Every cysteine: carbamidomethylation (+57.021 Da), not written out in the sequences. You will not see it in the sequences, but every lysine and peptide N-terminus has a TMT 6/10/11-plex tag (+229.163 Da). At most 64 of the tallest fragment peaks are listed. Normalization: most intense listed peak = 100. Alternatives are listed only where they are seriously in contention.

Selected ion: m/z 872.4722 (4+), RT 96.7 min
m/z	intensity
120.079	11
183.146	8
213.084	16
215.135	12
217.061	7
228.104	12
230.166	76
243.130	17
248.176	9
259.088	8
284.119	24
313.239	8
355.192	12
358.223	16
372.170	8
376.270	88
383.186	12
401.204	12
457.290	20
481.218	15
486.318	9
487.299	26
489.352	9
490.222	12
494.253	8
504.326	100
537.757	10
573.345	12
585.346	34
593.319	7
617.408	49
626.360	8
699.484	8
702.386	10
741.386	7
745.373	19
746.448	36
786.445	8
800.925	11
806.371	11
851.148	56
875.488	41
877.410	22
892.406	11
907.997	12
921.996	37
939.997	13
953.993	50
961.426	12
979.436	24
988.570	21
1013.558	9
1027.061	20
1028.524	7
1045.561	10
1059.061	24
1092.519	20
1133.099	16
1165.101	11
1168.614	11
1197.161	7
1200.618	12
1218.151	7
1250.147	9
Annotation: 504.326 y2, 376.270 y1, 230.166 whole tag, 953.993 b12++, 617.408 y3, 875.488 y5, 746.448 y4, 585.346 b3, 487.299 y2-NH3, 1059.061 b14++, 979.436 b6, 284.119 int PDA, 988.570 y6, 1092.519 b7, 457.290 b2, 745.373 b4, 243.130 int LE, 213.084 int PD, 358.223 b1, 1200.618 b17++, 215.135 int LE-CO, 961.426 b6-H2O, 383.186 int PDAV, 573.345 int SQK, 1165.101 b16++, 892.406 b5, 702.386 int ESQK, 1250.147 b18++, 486.318 y2-H2O, 372.170 int LEE, 259.088 int EE, 494.253 int PLPDA, 593.319 int PLPDAV, 1028.524 b7-CH4SO
Best candidate: QVQCM(+15.99)SLLESQKPLPDAVLEELQK (firm)
Modified residues: oxidation on M5
Monoisotopic mass: 3485.9082 Da
Explained intensity: 68%
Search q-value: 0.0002
Measured neutral mass: 3485.860 Da
Order not shown by the fragments: L8-K12, P13-L14, P15-D16
Likely co-fragmented peptide: QAFDDAIAELDTLNEDSYK, charge 3, m/z 872.76; its peaks: 626.360 y3, 741.386 y4, 806.371 b5, 877.410 b6

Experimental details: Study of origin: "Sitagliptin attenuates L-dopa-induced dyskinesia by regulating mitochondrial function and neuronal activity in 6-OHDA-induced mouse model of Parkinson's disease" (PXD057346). Origin (species): Mus musculus. Sample details: run type: fraction series; material: striatum; mixed conditions: vehicle + L-dopa and sitagliptin + L-dopa; fraction: fraction 03. The sample was digested using trypsin. Data were collected with HCD fragmentation on Orbitrap Exploris 240.